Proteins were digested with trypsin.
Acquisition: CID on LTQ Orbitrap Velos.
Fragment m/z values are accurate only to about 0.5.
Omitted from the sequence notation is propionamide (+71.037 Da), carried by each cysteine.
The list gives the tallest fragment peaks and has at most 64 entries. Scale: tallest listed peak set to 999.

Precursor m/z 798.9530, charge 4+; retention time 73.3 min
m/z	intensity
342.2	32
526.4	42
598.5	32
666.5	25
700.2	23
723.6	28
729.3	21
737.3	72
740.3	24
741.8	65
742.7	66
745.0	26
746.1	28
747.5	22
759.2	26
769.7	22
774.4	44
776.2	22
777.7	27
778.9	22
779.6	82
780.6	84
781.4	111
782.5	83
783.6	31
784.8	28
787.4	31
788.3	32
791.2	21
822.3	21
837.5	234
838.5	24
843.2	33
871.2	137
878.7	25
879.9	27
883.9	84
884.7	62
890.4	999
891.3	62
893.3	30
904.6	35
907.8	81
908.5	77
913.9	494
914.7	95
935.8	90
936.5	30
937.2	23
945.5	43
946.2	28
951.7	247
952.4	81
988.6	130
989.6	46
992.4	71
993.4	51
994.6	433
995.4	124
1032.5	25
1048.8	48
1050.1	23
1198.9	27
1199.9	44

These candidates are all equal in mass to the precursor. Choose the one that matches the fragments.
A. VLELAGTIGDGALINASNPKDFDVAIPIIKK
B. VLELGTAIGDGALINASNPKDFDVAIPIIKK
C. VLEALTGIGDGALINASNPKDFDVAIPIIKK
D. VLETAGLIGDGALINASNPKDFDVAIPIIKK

Which one? A, VLELAGTIGDGALINASNPKDFDVAIPIIKK.

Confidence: confident
Peak annotations: 342.2 -> b3, 526.4 -> b5, 598.5 -> y5, 779.6 -> b8-H2O, 780.6 -> y22(3+), 837.5 -> y24(3+) or b9-NH3, 843.2 -> y15(2+), 871.2 -> y25(3+), 878.7 -> y16(2+), 883.9 -> y26-H2O(3+), 913.9 -> y27(3+), 935.8 -> y17(2+), 951.7 -> b10-H2O or y28(3+), 994.6 -> y29(3+), 1048.8 -> y19(2+), 1198.9 -> y23(2+)